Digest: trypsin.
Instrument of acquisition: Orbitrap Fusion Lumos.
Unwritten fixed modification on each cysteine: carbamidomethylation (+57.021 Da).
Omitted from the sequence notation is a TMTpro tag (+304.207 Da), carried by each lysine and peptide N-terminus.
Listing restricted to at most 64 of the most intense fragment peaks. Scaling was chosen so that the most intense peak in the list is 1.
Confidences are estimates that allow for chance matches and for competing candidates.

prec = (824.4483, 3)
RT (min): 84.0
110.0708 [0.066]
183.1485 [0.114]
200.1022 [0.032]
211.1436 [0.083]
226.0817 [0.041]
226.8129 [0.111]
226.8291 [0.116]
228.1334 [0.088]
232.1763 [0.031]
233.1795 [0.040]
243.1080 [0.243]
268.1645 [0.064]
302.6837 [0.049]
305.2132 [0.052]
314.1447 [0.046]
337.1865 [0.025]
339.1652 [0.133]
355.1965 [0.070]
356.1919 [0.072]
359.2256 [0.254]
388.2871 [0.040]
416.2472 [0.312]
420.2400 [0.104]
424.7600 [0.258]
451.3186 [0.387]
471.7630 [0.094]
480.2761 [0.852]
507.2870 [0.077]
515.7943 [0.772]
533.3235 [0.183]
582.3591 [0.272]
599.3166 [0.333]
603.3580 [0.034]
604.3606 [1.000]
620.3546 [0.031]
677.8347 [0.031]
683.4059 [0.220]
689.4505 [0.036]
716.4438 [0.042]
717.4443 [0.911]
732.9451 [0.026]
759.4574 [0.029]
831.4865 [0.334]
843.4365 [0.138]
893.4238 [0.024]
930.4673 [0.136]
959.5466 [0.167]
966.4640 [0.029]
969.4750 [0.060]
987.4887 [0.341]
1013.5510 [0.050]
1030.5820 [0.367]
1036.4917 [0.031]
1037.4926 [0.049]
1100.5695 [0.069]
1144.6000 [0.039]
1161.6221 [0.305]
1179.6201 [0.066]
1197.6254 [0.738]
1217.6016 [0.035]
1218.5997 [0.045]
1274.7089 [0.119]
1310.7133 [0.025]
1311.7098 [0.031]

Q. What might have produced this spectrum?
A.
#1 DLALNQAMIPLGSCTMK: 99%

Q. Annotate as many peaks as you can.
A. 604.36 is b3, 717.44 is b4, 1197.63 is y8, 451.32 is y1, 1030.58 is b7, 987.49 is y6, 831.49 is b5, 599.32 is y8^2+, 1161.62 is b8, 582.36 is y2, 243.11 is int NQ, 683.41 is y3, 533.32 is b2, 959.55 is b6, 843.44 is y4, 930.47 is y5, 1274.71 is b9, 183.15 is int IP-CO, 420.24 is b1, 228.13 is int LN, 211.14 is int IP, 356.19 is int LNQ, 355.20 is int PLGS, 1100.57 is y7, 1179.62 is y8-H2O, 268.16 is int PLG, 969.48 is y6-H2O, 305.21 is whole tag, 1013.55 is b7-NH3, 314.14 is int NQA, 1144.60 is b8-NH3, 689.45 is a4, 200.10 is int QA, 1311.71 is y9 13C, 1310.71 is y9

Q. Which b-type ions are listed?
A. b1, b2, b3, b4, b5, b6, b7, b8 and b9.

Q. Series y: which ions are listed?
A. y1, y2, y3, y4, y5, y6, y7, y8 and y9.

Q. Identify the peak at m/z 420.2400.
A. For m/z 420.2400, the assignment is b1: the first residue (D), charge 1+.

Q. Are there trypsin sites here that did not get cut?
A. None were missed.